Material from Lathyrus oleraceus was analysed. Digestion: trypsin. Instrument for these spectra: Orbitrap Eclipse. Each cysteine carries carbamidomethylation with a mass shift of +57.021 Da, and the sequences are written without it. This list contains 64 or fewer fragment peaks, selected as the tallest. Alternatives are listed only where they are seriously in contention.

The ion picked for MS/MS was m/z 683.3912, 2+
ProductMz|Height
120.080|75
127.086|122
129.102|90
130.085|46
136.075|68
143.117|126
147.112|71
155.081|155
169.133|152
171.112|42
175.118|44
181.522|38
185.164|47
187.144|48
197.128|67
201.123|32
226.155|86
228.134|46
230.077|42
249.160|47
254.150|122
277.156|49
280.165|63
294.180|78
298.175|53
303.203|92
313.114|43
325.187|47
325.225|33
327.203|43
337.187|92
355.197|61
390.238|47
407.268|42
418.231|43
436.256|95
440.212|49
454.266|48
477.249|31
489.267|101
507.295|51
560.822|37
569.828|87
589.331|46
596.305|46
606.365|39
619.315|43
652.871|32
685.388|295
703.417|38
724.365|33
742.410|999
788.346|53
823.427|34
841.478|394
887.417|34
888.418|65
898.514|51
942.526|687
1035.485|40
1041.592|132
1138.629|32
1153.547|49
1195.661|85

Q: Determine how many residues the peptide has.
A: It contains 15 residues.

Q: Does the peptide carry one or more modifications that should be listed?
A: None to report.

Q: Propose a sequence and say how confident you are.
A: AVGPVTVGPVADGVK
How sure: 0.99
Lower-ranked matches: none close

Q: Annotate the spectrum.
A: y8 (742.410), y10 (942.526), y9 (841.478), y7 (685.388), internal-GP (155.081), internal-PV-CO (169.133), y11 (1041.592), a2 (143.117), internal-VGP (254.150), internal-GP-CO (127.086), y5 (489.267), y3 (303.203), y1-H2O (129.102), y12²⁺ (569.828), y13 (1195.661), y1 (147.112), internal-PV (197.128), internal-PVT-H2O (280.165), internal-GPVT (355.197), internal-PVT (298.175), b6-H2O (507.295), internal-PVADG (440.212), internal-PVTVG (454.266), b4 (325.187), y1-NH3 (130.085), y13-H2O²⁺ (589.331), b3 (228.134), y4 (418.231), b2 (171.112), b7-H2O (606.365), y12-H2O²⁺ (560.822), internal-VT (201.123)

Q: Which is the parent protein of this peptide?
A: Uncharacterized protein (KIW84_055101, A0A9D4WX60, Pisum sativum), residues 382 to 396; the same sequence is also encoded elsewhere (other genes: 4).

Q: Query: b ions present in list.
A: b2, b3 and b4.